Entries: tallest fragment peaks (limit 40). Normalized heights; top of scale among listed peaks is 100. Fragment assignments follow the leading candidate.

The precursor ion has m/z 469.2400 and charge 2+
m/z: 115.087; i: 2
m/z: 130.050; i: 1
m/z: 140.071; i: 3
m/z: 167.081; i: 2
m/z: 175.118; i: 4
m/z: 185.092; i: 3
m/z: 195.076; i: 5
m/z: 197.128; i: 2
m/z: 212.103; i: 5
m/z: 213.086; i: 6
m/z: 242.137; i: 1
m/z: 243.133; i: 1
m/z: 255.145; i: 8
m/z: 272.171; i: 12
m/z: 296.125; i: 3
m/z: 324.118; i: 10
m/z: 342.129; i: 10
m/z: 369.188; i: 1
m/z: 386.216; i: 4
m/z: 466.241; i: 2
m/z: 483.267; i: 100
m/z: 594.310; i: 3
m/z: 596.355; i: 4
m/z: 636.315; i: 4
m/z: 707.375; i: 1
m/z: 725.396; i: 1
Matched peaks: 175.118 y1, 272.171 y2, 386.216 y3, 483.267 y4, 242.137 y4^2, 596.355 y5, 725.396 y6, 213.086 b2, 342.129 b3, 255.145 y2-17, 369.188 y3-17, 466.241 y4-17, 195.076 b2-18, 324.118 b3-18, 185.092 a2, 212.103 int. PN, 243.133 int. EL
Possible identities:
1. (pyro)-QTELPNPR	confident
Elemental formula: C40H64N12O14 | Error: -1.1 ppm | Bonds covered: 6 of 7 | Protein's organism: Homo sapiens | Measured neutral mass: 936.465 Da | Stretches of unproven order: Q1-T2

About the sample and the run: The biological source of the sample is Homo sapiens. The fragmentation method was HCD.